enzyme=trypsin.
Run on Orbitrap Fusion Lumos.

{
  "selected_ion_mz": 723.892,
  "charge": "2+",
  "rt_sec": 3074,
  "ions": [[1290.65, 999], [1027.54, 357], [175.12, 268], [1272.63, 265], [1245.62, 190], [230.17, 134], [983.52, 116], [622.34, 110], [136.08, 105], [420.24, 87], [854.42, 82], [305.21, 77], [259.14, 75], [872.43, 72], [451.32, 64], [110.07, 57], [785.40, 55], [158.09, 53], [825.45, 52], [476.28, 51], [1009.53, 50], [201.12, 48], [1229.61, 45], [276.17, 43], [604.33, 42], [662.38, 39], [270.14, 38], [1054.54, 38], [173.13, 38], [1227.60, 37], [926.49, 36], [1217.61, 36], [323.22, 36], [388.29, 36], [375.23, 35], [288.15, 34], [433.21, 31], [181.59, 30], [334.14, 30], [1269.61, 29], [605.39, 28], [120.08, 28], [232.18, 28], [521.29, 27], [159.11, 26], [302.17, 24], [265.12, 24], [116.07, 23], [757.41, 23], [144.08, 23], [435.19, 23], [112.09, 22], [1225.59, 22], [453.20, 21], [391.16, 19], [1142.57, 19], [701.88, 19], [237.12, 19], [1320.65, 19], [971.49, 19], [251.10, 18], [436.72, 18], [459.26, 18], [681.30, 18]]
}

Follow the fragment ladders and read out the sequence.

At charge 2+, a precursor m/z of 723.892 gives a neutral mass of 1445.769 Da.

y series read C-terminus first; origin at water plus a proton (19.018):
y1 175.12: +156.10 = R
y2 276.17: +101.05 = T
y3 375.23: +99.06 = V
y4 476.28: +101.05 = T
y6 662.38: +186.10 = a gap (could be S + V, in either order)
y7 825.45: +163.07 = Y
y8 926.49: +101.04 = T
y9 1027.54: +101.05 = T
Step from the last y ion to MH+: 419.24 = D with the terminal +304.21

b fragments, read from the N-terminus, starting with one proton (1.007):
b1 420.24: +419.23 = D with the terminal +304.21
b2 521.29: +101.05 = T
b3 622.34: +101.05 = T
b4 785.40: +163.06 = Y
b5 872.43: +87.03 = S
b6 971.49: +99.06 = V

The sequence assigned to this spectrum is [TMTpro]-DTTYSVTVTR, and its computed mass is 1445.769 Da.

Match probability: 99%
Labelled peaks: y9 = 1027.54, y1 = 175.12, b3 = 622.34, imm. Y = 136.08, b1 = 420.24, b5-H2O = 854.42, intact tag = 305.21, y2-NH3 = 259.14, b5 = 872.43, b4 = 785.40, y1-NH3 = 158.09, y7 = 825.45, y4 = 476.28, y9-H2O = 1009.53, y2 = 276.17, b3-H2O = 604.33, y6 = 662.38, int. SVT-H2O = 270.14, b7-H2O = 1054.54, y8 = 926.49, y3 = 375.23, int. SVT = 288.15, b2 = 521.29, int. TVT = 302.17, a4 = 757.41, imm. R-NH3 = 112.09, int. TTYS = 453.20, b6 = 971.49, y4-NH3 = 459.26